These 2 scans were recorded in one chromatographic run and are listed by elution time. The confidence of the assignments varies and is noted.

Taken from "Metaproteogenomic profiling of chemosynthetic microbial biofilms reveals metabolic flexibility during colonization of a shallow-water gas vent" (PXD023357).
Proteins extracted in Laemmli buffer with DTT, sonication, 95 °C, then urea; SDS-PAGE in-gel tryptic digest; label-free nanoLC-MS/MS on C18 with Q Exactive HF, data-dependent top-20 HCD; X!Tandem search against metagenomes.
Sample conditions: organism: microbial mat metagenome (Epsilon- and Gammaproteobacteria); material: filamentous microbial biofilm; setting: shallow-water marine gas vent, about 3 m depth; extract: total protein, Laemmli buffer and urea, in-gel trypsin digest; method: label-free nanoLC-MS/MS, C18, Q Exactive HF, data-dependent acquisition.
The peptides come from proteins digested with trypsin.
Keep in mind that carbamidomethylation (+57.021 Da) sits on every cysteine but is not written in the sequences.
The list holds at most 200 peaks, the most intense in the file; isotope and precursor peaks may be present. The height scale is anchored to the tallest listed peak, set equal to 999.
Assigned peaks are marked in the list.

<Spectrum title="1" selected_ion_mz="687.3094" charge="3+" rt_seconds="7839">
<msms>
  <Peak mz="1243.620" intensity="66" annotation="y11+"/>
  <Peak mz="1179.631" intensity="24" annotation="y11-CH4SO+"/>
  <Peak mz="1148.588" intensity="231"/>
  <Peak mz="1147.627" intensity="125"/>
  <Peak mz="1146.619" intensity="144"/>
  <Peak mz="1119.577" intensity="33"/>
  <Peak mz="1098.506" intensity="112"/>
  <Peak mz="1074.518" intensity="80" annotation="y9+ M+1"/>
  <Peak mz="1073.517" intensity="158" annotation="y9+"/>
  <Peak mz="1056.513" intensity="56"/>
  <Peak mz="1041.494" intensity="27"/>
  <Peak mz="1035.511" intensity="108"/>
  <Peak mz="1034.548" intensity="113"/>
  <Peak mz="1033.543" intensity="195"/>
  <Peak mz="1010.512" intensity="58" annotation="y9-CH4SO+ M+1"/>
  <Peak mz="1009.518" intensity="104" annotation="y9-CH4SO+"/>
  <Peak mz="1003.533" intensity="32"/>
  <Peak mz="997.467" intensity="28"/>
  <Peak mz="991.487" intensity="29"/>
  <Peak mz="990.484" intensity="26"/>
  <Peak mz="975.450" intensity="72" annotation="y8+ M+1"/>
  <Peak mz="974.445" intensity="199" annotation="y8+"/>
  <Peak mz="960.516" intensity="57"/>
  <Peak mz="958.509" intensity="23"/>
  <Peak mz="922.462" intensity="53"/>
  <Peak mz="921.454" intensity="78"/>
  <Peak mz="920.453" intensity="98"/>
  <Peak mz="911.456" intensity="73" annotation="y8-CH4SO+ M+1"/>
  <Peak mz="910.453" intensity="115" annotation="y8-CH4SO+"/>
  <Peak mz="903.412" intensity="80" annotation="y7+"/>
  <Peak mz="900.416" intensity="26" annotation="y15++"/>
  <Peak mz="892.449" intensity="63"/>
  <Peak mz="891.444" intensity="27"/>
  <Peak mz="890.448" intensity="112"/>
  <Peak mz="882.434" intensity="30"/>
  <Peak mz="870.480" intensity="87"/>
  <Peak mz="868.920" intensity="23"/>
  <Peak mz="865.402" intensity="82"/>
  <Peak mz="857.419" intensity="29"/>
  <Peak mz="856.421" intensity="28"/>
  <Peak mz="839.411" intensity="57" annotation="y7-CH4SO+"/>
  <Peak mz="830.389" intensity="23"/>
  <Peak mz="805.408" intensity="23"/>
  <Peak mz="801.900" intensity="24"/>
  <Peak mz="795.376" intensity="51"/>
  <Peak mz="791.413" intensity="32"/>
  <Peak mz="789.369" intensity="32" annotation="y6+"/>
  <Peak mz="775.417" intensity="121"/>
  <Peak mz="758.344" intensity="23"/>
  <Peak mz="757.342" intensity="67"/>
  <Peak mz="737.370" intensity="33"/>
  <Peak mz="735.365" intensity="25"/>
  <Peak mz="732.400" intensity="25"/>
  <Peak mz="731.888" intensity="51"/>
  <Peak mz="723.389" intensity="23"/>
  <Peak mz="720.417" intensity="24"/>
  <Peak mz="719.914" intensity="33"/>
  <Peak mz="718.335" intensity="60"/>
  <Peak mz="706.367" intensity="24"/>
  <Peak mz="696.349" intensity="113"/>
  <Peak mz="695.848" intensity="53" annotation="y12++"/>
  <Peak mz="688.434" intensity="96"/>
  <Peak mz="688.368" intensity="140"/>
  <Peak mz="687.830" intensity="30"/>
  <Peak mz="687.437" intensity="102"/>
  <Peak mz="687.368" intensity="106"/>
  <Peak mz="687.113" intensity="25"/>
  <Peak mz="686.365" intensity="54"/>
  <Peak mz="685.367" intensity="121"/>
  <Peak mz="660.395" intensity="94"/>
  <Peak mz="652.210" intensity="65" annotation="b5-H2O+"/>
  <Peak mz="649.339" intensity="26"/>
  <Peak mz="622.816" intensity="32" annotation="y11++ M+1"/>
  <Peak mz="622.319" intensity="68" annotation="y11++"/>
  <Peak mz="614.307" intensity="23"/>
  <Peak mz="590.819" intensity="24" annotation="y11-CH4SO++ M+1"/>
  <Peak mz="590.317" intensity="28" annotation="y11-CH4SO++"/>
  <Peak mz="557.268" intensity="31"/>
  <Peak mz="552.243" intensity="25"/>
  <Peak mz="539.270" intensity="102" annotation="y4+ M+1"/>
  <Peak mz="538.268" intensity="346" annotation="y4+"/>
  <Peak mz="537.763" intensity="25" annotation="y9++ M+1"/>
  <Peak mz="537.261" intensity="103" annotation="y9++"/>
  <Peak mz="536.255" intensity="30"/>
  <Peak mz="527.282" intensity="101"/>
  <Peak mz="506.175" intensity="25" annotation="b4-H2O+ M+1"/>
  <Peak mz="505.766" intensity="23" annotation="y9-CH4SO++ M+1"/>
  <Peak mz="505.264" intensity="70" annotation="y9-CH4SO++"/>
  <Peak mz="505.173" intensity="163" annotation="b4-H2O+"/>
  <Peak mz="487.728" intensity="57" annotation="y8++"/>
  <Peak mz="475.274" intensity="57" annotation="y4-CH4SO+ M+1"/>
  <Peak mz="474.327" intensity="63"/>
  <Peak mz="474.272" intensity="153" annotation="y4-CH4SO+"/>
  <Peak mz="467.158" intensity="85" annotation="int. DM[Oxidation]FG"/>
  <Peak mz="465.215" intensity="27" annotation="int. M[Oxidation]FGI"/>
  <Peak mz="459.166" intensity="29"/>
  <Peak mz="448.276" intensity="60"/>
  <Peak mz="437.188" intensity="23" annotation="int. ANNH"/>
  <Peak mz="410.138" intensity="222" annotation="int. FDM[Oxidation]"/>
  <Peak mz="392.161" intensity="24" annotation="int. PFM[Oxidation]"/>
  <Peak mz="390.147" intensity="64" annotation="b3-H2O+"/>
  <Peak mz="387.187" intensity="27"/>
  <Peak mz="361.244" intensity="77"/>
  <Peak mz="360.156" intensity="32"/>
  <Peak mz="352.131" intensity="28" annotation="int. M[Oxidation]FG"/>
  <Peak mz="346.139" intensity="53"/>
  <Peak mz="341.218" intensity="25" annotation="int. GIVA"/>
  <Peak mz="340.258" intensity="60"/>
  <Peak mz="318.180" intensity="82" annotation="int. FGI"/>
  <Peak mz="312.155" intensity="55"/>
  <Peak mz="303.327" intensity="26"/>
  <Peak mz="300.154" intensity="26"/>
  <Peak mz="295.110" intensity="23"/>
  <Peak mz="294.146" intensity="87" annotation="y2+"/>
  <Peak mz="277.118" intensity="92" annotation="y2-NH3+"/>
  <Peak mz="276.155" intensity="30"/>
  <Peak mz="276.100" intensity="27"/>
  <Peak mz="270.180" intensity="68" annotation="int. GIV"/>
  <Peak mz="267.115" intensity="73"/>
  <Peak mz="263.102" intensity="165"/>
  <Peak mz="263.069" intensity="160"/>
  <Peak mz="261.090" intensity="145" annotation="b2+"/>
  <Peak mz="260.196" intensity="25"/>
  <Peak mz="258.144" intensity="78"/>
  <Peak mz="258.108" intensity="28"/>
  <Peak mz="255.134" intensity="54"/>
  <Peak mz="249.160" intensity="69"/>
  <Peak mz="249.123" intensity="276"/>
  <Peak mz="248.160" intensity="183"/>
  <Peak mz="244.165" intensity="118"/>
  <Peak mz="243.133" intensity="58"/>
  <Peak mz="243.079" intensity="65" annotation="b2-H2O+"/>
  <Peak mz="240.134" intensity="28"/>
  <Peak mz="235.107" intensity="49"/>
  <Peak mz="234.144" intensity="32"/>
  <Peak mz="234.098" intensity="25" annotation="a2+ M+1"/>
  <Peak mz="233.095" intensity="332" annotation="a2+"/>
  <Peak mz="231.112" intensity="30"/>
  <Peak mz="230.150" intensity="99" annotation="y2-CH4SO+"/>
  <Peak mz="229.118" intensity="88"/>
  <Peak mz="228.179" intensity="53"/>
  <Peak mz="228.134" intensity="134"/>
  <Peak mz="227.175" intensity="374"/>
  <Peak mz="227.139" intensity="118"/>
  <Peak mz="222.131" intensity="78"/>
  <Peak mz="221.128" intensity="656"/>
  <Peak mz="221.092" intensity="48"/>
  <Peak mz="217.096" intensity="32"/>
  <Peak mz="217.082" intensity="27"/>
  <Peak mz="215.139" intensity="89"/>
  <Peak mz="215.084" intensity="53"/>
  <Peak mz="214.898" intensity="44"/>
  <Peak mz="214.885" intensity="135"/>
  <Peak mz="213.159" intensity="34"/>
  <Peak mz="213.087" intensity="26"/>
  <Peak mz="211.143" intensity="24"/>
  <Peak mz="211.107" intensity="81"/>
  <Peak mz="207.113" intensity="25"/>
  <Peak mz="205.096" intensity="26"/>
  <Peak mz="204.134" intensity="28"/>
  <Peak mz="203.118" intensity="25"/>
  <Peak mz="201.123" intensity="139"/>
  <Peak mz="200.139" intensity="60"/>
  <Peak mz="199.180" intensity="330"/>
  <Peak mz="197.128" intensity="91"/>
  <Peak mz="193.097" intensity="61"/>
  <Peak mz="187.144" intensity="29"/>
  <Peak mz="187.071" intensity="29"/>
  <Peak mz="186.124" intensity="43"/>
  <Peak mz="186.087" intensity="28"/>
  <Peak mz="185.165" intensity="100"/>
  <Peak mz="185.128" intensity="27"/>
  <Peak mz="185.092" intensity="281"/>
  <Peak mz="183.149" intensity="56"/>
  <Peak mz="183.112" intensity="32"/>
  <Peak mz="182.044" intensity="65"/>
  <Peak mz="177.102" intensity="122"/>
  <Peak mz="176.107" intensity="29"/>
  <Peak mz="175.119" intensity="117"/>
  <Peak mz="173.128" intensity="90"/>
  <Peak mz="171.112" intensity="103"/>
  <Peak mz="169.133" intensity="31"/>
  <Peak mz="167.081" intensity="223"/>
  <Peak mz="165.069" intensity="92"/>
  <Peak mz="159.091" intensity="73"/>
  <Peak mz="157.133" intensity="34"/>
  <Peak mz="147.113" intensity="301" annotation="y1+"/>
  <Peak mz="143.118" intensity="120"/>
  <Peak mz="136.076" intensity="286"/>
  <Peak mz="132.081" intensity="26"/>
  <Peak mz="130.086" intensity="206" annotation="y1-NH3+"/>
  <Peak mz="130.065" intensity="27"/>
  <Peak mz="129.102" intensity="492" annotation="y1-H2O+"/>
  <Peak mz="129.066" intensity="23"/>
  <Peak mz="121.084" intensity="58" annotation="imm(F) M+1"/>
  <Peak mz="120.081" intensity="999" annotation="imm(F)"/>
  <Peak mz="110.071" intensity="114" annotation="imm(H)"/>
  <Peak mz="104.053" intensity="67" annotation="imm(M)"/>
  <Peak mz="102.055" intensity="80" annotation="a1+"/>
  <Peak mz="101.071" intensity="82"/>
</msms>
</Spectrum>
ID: EMFDM[Oxidation]FGIVANNHPFM[Oxidation]K 75%
Measured neutral mass: 2058.906 Da

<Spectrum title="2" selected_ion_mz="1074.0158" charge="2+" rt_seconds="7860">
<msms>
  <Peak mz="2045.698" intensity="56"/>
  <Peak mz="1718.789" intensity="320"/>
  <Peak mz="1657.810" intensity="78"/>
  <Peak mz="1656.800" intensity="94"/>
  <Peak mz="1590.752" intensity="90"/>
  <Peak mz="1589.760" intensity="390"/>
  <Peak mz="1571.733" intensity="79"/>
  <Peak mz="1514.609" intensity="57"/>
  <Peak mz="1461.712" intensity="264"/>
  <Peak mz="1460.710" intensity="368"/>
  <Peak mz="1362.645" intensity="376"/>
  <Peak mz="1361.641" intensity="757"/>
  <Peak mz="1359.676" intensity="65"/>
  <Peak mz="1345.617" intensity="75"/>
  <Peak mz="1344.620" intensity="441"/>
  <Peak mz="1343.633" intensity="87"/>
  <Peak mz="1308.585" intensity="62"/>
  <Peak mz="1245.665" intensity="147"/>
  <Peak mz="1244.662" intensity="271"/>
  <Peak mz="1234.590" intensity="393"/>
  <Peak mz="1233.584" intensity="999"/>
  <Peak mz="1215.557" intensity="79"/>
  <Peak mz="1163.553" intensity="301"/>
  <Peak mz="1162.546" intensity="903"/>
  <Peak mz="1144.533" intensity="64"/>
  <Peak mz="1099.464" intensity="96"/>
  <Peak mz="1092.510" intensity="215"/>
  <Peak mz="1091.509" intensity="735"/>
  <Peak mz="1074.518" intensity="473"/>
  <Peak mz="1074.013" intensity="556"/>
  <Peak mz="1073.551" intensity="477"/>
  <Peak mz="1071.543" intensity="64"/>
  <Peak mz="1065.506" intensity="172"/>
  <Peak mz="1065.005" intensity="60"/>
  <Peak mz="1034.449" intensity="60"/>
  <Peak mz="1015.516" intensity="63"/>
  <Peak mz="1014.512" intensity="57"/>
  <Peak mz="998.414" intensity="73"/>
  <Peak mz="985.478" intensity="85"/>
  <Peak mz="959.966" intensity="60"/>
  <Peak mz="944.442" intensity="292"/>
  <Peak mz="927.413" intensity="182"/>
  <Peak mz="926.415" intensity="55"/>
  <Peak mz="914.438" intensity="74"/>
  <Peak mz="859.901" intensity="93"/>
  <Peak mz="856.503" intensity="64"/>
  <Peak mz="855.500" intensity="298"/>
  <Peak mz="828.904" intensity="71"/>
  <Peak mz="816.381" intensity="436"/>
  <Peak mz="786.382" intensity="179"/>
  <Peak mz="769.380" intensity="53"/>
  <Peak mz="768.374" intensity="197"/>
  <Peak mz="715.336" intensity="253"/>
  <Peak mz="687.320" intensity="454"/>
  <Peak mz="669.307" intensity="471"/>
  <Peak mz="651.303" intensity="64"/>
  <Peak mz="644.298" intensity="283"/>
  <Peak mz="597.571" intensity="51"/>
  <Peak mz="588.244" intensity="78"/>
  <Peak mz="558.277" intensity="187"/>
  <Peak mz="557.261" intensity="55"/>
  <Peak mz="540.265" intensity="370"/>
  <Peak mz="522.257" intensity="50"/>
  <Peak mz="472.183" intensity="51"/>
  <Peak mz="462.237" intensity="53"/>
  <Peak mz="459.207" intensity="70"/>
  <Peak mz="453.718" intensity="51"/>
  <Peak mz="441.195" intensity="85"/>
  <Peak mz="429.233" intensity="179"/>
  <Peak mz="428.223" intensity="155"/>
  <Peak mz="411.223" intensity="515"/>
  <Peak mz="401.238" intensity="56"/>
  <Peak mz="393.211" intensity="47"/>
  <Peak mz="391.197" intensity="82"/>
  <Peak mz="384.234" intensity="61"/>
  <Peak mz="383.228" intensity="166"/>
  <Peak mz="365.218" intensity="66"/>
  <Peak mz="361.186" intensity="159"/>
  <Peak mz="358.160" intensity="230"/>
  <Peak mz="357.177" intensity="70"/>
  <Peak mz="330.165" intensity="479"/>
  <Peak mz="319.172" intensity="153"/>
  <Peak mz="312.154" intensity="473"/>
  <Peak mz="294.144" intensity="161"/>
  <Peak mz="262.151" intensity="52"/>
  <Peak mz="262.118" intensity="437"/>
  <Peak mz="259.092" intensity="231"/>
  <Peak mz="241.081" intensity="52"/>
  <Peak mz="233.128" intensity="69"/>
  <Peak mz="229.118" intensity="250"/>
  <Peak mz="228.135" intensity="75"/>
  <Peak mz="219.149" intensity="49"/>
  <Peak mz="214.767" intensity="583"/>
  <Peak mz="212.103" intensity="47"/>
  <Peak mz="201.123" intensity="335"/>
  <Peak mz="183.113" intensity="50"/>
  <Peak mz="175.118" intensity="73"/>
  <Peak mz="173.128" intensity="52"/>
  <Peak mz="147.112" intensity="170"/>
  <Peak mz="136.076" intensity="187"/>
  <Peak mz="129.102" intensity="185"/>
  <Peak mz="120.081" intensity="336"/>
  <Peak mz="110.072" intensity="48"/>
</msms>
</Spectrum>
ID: unidentified
Measured neutral mass: 2146.017 Da